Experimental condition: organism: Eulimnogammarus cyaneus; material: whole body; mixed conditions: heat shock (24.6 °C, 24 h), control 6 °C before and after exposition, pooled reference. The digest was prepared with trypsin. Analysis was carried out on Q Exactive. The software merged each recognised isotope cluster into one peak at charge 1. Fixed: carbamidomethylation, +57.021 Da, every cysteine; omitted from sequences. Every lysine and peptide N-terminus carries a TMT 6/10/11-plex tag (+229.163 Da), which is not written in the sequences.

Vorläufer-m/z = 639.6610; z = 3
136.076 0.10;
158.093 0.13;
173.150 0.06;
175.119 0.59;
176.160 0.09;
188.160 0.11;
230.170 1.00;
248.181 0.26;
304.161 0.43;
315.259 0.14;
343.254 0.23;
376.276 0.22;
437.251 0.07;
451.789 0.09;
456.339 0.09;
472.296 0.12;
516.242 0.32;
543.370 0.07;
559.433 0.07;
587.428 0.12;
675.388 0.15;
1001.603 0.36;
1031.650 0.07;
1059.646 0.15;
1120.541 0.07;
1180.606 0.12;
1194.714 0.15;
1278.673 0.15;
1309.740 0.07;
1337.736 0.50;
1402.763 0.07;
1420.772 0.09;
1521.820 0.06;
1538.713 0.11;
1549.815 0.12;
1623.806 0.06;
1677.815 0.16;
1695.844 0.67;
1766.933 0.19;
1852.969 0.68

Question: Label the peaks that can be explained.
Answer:
- 175.119: y1
- 304.161: y2
- 343.254: b1
- 472.296: b2
- 1059.646: b5
- 1337.736: b7
- 158.093: y1-NH3
- 516.242: y4-CH4SO
- 1420.772: b8-CH4SO
- 1549.815: b9-CH4SO
- 315.259: a1
- 1031.650: a5
- 1309.740: a7
- 136.076: Imm-Y
- 230.170: tag ion

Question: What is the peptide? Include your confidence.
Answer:
  LETEKYDM(+15.99)EER	almost certain, 99%